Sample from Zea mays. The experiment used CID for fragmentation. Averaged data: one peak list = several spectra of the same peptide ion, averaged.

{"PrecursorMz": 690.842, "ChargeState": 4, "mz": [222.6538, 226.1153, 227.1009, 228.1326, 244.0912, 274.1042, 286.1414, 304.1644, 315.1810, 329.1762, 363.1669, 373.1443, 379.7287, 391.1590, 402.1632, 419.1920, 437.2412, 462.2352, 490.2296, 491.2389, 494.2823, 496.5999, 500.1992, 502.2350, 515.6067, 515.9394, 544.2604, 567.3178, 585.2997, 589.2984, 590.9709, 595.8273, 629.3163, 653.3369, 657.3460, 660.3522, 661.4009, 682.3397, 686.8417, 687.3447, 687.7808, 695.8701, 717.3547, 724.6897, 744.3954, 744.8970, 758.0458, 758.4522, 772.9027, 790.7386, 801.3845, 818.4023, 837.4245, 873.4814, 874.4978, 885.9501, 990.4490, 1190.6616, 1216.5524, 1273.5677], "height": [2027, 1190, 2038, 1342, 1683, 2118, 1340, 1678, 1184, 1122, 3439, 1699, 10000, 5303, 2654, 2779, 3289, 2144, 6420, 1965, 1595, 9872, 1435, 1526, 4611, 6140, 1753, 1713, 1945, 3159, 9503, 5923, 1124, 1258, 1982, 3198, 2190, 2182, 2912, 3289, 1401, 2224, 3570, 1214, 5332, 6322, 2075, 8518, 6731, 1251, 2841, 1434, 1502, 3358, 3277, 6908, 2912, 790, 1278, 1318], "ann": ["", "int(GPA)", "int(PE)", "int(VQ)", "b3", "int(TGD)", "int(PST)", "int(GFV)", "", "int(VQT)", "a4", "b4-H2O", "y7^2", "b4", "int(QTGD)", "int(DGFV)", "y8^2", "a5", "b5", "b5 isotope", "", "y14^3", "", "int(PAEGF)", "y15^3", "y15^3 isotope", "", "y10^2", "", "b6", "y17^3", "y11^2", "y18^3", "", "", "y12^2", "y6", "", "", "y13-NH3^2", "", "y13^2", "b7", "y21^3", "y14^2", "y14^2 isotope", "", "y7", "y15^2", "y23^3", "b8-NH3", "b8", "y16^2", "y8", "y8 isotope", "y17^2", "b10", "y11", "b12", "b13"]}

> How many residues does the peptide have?
Peptide length = 27 residues.

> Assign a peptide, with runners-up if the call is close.
ADGFVVQTGDPEGPAEGFIDPSTGKIR [0.99]

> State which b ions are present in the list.
b3, b4, b5, b6, b7, b8, b10, b12 and b13.